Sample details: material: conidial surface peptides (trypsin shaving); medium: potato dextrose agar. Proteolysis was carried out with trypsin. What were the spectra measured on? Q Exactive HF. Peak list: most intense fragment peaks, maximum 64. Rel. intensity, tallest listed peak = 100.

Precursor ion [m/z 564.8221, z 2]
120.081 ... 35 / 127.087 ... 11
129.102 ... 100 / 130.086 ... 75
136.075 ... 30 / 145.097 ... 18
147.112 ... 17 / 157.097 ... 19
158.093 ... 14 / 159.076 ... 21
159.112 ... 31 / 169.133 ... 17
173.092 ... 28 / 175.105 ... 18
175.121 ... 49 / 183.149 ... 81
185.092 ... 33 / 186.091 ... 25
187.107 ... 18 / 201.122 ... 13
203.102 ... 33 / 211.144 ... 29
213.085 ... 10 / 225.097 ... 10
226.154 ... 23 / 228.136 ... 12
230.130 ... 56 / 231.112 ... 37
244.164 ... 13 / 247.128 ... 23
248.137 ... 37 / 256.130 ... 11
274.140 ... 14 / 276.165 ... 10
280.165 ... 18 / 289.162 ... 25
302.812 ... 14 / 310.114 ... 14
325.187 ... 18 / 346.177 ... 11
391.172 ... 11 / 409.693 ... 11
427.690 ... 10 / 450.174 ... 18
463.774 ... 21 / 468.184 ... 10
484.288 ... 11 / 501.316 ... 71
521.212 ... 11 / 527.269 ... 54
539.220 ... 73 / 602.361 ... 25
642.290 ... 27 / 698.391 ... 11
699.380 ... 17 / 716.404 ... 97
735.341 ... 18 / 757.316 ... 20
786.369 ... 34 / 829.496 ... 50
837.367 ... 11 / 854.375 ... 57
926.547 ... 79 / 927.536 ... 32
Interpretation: TTPLNTPKTR (almost certain)
Modified residues: none; Formula: C48H85N15O16; Calculated monoisotopic mass: 1127.6299 Da; Intensity explained: 30%; Cleavages seen: 7 of 9; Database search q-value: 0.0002; Observed mass: 1127.630 Da; Residues the ladder does not order: P7-K8
Marked peaks:
120.081 ... 35 = n/a / 127.087 ... 11 = n/a
129.102 ... 100 = n/a / 130.086 ... 75 = n/a
136.075 ... 30 = n/a / 145.097 ... 18 = n/a
147.112 ... 17 = n/a / 157.097 ... 19 = n/a
158.093 ... 14 = y1-NH3 / 159.076 ... 21 = n/a
159.112 ... 31 = n/a / 169.133 ... 17 = n/a
173.092 ... 28 = n/a / 175.105 ... 18 = a2
175.121 ... 49 = y1 / 183.149 ... 81 = n/a
185.092 ... 33 = b2-H2O / 186.091 ... 25 = n/a
187.107 ... 18 = n/a / 201.122 ... 13 = n/a
203.102 ... 33 = b2 / 211.144 ... 29 = n/a
213.085 ... 10 = n/a / 225.097 ... 10 = n/a
226.154 ... 23 = n/a / 228.136 ... 12 = n/a
230.130 ... 56 = n/a / 231.112 ... 37 = n/a
244.164 ... 13 = n/a / 247.128 ... 23 = n/a
248.137 ... 37 = n/a / 256.130 ... 11 = n/a
274.140 ... 14 = n/a / 276.165 ... 10 = y2
280.165 ... 18 = n/a / 289.162 ... 25 = n/a
302.812 ... 14 = n/a / 310.114 ... 14 = n/a
325.187 ... 18 = internal PLN / 346.177 ... 11 = n/a
391.172 ... 11 = n/a / 409.693 ... 11 = n/a
427.690 ... 10 = n/a / 450.174 ... 18 = n/a
463.774 ... 21 = y8^2 / 468.184 ... 10 = n/a
484.288 ... 11 = y4-NH3 / 501.316 ... 71 = y4
521.212 ... 11 = n/a / 527.269 ... 54 = n/a
539.220 ... 73 = n/a / 602.361 ... 25 = y5
642.290 ... 27 = n/a / 698.391 ... 11 = y6-H2O
699.380 ... 17 = y6-NH3 / 716.404 ... 97 = y6
735.341 ... 18 = n/a / 757.316 ... 20 = n/a
786.369 ... 34 = n/a / 829.496 ... 50 = y7
837.367 ... 11 = n/a / 854.375 ... 57 = n/a
926.547 ... 79 = y8 / 927.536 ... 32 = n/a